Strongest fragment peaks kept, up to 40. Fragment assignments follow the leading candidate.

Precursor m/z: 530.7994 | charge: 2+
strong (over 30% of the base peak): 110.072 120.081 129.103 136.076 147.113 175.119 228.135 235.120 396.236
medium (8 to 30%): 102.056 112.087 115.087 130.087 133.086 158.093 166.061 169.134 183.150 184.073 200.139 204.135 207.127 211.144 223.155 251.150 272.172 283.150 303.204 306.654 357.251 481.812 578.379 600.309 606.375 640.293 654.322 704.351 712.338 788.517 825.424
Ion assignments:
- imm(R-NH3), 112.087
- y(1)-H2O, 129.103
- y(1)-NH3, 130.087
- y(1), 147.113
- b(3)-H3PO4, 283.150
- y(3), 357.251
- b(4)-H3PO4, 396.236
- precursor-H3PO4^2, 481.812
- b(6)-H3PO4, 606.375
- b(6), 704.351
Call: RGS[Phospho]IPLPLK
Estimated confidence: 99%
Other possibilities: none
Mods: phosphorylation on S3
Molecular formula: C45H82N13O14P
Theoretical neutral mass: 1059.5842 Da
Mass error: +0.1 ppm
Cleavages seen: 2 of 8
Protein's organism: Neurospora crassa
Residues whose order the peaks leave open: R1-L6, P7-L8

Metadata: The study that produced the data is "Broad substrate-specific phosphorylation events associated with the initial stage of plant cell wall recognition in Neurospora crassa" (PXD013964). The sample originates from Neurospora crassa. The sample: strain: FGSC 2489; genotype: wild type; medium: Vogel's salts, pre-grown on 2% sucrose; treatment: cellobiose; dose: 0.5%; time: 2 minute; extract: IMAC phosphopeptide enrichment. Protease for the digest: trypsin. Spectra were acquired on Q Exactive.